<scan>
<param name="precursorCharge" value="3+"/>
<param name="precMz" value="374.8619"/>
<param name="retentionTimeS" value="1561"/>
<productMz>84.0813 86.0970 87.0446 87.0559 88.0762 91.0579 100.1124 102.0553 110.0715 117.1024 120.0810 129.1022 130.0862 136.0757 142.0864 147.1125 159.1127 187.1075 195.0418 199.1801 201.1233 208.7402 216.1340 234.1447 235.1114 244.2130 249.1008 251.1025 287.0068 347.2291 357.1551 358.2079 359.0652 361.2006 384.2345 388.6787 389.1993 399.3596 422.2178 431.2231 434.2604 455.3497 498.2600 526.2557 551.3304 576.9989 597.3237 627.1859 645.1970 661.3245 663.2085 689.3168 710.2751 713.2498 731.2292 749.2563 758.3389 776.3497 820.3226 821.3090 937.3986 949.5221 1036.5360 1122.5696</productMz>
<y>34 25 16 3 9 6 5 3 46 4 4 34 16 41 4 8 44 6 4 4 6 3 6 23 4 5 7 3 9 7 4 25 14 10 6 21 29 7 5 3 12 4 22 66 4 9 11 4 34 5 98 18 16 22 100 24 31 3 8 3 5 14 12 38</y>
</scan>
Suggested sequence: RTMHYSISK
Reliability: high, 99%
Elemental formula: C48H79N15O14S; Calculated mass: 1121.5652 Da; Bonds covered: 6 of 8; Precursor neutral mass: 1121.564 Da; Order not shown by the fragments: R1-M3
Peak identities: {"y1": 147.1125, "y2": 234.1447, "y3": 347.2291, "y4": 434.2604, "y5": 597.3237, "b3": 389.1993, "b4": 526.2557, "b5": 689.3168, "b6": 776.3497, "b6²⁺": 388.6787, "y1-H2O": 129.1022, "y1-NH3": 130.0862, "y2-H2O": 216.1340, "b6-H2O": 758.3389, "a3": 361.2006, "a4": 498.2600, "a5": 661.3245, "prec": 1122.5696, "imm(K-NH3)": 84.0813, "imm(L/I)": 86.0970, "imm(H)": 110.0715, "imm(Y)": 136.0757}

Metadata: Origin (species): Homo sapiens. Which protease was used? None; the peptides were measured undigested. For these measurements the instrument was orbitrap.